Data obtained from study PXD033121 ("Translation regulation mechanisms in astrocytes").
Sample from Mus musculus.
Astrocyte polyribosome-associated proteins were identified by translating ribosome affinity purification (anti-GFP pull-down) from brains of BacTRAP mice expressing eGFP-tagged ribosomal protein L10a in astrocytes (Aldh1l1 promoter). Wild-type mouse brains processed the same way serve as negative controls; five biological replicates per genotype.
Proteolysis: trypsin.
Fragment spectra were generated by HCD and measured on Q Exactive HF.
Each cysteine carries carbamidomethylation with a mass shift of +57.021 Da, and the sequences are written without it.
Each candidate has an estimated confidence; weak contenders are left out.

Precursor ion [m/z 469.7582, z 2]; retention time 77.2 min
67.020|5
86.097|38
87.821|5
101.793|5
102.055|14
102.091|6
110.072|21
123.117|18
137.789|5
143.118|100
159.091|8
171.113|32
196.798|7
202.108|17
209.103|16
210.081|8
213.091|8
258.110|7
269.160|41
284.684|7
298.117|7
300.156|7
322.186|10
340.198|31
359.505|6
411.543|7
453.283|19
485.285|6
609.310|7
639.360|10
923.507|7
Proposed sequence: GLEWLAHI
Confidence: firm
PTMs: none
Monoisotopic mass: 937.5022 Da
Backbone bonds with an ion: 5 of 7
Precursor neutral mass: 937.502 Da
Specificity: one end was not made by the enzyme
Matched peaks: {"a2": 143.12, "y2": 269.16, "immonium L/I": 86.10, "b2": 171.11, "y3": 340.20, "immonium H": 110.07, "y4": 453.28, "int. AH": 209.10, "immonium E": 102.06, "y3-H2O": 322.19, "y5": 639.36, "immonium W": 159.09, "b3": 300.16}